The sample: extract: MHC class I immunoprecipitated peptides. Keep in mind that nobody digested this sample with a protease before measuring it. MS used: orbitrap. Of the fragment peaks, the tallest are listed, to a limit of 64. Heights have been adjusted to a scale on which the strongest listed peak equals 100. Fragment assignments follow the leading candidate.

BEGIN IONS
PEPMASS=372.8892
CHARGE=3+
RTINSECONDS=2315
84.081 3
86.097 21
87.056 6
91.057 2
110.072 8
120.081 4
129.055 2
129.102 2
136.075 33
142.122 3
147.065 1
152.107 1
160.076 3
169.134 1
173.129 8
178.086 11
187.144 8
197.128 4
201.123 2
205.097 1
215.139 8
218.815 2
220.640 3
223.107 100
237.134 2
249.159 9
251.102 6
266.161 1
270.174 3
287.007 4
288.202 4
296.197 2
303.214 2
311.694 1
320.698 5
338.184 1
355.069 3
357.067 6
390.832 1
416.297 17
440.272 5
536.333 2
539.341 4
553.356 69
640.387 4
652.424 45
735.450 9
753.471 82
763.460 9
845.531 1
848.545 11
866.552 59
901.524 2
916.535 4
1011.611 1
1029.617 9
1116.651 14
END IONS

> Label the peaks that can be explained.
{"y2": 288.202, "y3": 416.297, "y4": 553.356, "y5": 652.424, "y6": 753.471, "y7": 866.552, "y8": 1029.617, "b2": 251.102, "y4-NH3": 536.333, "y7-H2O": 848.545, "y8-H2O": 1011.611, "a2": 223.107, "prec": 1116.651, "TV-CO internal": 173.129, "LT-CO internal": 187.144, "LT-H2O internal": 197.128, "TV internal": 201.123, "LT internal": 215.139, "VH internal": 237.134, "HK internal": 266.161, "TVH internal": 338.184, "K-NH3 immonium": 84.081, "L/I immonium": 86.097, "H immonium": 110.072, "Y immonium": 136.075}

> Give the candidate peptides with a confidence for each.
SYLTVHKRI (confident)

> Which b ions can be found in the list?
b2.

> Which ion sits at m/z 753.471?
The signal at m/z 753.471 corresponds to y6, namely the last 6 residues (TVHKRI), charge 1+.

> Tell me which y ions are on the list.
y2, y3, y4, y5, y6, y7 and y8.

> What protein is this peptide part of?
Zinc finger protein 557 (ZNF557, Q8N988), residues 214 to 222; it is shared, with other genes numbering 1.